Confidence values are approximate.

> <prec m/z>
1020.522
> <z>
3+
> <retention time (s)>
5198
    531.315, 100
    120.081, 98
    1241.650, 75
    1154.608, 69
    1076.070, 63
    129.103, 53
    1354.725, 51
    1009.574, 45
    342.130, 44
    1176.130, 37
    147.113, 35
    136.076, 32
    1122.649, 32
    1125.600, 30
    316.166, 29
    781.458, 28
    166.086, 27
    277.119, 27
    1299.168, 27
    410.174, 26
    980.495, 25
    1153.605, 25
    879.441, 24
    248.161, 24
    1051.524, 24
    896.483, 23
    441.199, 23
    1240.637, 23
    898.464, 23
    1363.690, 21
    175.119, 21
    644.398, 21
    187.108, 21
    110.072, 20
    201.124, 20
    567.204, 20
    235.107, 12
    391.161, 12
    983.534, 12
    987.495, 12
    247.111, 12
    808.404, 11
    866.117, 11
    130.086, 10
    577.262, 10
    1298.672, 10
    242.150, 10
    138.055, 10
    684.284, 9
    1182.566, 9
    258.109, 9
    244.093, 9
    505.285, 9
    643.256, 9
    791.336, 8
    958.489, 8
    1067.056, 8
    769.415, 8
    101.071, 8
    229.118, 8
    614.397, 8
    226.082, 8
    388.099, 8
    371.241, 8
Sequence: VSFENMTVGEESKQEQLILDHLPSVTK selected as M+1 (very likely, 90%)
Modifications: none
Chemical formula: C133H216N34O46S
Measured neutral mass: 3058.544 Da (M+1 peak)
Peak assignments: y(5) 531.32, immonium F 120.08, y(22)++ 1241.65, y(19)++ 1076.07, y(1)-H2O 129.10, y(9) 1009.57, y(21)++ 1176.13, y(1) 147.11, y(10) 1122.65, y(20)++ 1125.60, b(3)-H2O 316.17, y(7) 781.46, internal FE 277.12, y(23)++ isotope 1299.17, y(2) 248.16, y(8) 896.48, y(6) 644.40, b(2) 187.11, immonium H 110.07, internal TV 201.12, internal SF 235.11, internal FEN 391.16, y(1)-NH3 130.09, b(5) 577.26, y(23)++ 1298.67, internal QL 242.15, internal QE 258.11, internal EN 244.09, y(9)++ 505.29, b(7)-H2O 791.34, y(19)-H2O++ 1067.06, immonium Q 101.07, internal LD 229.12, internal EN-H2O 226.08

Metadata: The sample comes from Homo sapiens. The sample: material: kidney tissue; method: LC-MS/MS, Q Exactive HF. Proteins were subjected to digestion with trypsin. Dissociation method: HCD.